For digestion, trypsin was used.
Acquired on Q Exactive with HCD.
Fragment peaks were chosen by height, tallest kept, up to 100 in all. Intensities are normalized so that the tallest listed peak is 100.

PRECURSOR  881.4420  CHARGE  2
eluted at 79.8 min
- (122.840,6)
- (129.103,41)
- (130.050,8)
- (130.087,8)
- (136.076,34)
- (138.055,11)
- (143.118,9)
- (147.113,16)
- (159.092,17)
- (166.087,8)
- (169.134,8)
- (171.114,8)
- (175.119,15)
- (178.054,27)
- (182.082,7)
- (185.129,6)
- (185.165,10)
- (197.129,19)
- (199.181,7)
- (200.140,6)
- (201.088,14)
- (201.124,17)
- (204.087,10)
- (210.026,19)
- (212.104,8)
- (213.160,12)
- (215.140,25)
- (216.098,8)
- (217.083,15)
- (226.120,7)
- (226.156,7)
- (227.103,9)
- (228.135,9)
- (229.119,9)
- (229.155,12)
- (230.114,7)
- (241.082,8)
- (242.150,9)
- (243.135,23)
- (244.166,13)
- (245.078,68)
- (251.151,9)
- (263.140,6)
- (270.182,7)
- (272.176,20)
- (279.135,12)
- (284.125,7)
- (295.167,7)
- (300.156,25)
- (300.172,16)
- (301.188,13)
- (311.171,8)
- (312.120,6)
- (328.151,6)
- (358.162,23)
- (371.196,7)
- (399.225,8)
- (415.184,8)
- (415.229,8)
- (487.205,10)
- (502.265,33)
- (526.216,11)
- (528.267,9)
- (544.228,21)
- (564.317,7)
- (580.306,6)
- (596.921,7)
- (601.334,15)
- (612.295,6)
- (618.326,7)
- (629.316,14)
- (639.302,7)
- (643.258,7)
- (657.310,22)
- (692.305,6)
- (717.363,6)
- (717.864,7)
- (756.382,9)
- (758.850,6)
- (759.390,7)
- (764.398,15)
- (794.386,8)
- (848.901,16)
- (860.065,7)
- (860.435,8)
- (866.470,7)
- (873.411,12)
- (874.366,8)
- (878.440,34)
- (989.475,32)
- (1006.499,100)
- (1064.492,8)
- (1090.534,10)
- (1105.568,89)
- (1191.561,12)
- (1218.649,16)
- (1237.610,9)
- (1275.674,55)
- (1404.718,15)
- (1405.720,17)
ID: DELEGLVQNYVSNGPK
P(correct): 99%
Not ruled out: none close
Theoretical neutral mass: 1760.8581 Da; Share of listed intensity explained: 62%; Backbone bonds with an ion: 14 of 15; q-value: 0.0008; Measured neutral mass: 1760.869 Da; Order not fixed by the main ion series: D1-E2
Peak annotations: y9 at 1006.499, y10 at 1105.568, b2 at 245.078, y12 at 1275.674, y1-18 at 129.103, immonium Y at 136.076, y8 at 878.440, y5 at 502.265, y9-17 at 989.475, int. LEG at 300.156, int. EL-28 at 215.140, b3 at 358.162, int. EL at 243.135, b6 at 657.310, b5 at 544.228, y13+i at 1405.720, y11 at 1218.649, y1 at 147.113, y6 at 601.334, y7 at 764.398, y13 at 1404.718, a2 at 217.083, a6 at 629.316, y2 at 244.166, y3 at 301.188, int. LV at 213.160, b5-18 at 526.216, b4 at 487.205, int. LV-28 at 185.165, b7 at 756.382, int. GL-28 at 143.118, int. VQ at 228.135, y1-17 at 130.087, int. GL at 171.114, y4 at 415.229, y8-18 at 860.435, int. EGLV at 399.225, y2-18 at 226.156, int. GLV at 270.182, b6-18 at 639.302, int. YV at 263.140, int. VQ-28 at 200.140